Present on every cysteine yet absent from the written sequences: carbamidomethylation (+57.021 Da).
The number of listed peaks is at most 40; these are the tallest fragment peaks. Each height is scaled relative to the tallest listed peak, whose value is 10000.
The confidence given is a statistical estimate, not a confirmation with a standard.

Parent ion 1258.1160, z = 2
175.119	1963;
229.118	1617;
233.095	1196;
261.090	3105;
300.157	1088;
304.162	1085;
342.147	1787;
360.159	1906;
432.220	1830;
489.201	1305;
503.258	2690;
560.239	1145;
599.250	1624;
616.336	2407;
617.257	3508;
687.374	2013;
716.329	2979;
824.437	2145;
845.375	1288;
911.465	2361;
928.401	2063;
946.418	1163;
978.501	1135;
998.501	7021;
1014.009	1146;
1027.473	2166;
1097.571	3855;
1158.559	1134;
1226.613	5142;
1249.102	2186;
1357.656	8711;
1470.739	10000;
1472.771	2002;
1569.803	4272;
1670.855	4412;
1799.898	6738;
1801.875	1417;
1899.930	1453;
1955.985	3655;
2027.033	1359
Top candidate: EMVEAGVETVIMEVSSHALAQER
Posterior probability: 0.99
Modified residues: none; Formula: C105H175N29O38S2; Theoretical neutral mass: 2514.2094 Da; Intensity explained: 95%; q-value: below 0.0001; Species: Myxococcus xanthus; Neutral mass: 2514.217 Da; Order not shown by the fragments: E1-M2
Fragment matches:
175.119	1963 = y1;
229.118	1617 = internal VE;
233.095	1196 = a2;
261.090	3105 = b2;
300.157	1088 = internal VEA;
304.162	1085 = y2;
342.147	1787 = b3-H2O;
360.159	1906 = b3;
432.220	1830 = y3;
489.201	1305 = b4;
503.258	2690 = y4;
560.239	1145 = b5;
599.250	1624 = b6-H2O;
616.336	2407 = y5;
617.257	3508 = b6;
687.374	2013 = y6;
716.329	2979 = b7;
824.437	2145 = y7;
845.375	1288 = b8;
911.465	2361 = y8;
928.401	2063 = b9-H2O;
946.418	1163 = b9;
978.501	1135 = y18^2+;
998.501	7021 = y9;
1014.009	1146 = y19^2+;
1027.473	2166 = b10-H2O;
1097.571	3855 = y10;
1158.559	1134 = ?;
1226.613	5142 = y11;
1249.102	2186 = p-H2O^2+;
1357.656	8711 = y12;
1470.739	10000 = y13;
1472.771	2002 = ?;
1569.803	4272 = y14;
1670.855	4412 = y15;
1799.898	6738 = y16;
1801.875	1417 = ?;
1899.930	1453 = ?;
1955.985	3655 = y18;
2027.033	1359 = y19

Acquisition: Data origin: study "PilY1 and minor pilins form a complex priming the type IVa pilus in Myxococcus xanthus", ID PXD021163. Sample from Myxococcus xanthus DK 1622. The sample: strain: DK1622 derivative. Proteolytic enzyme: trypsin. Acquisition instrument: Q Exactive.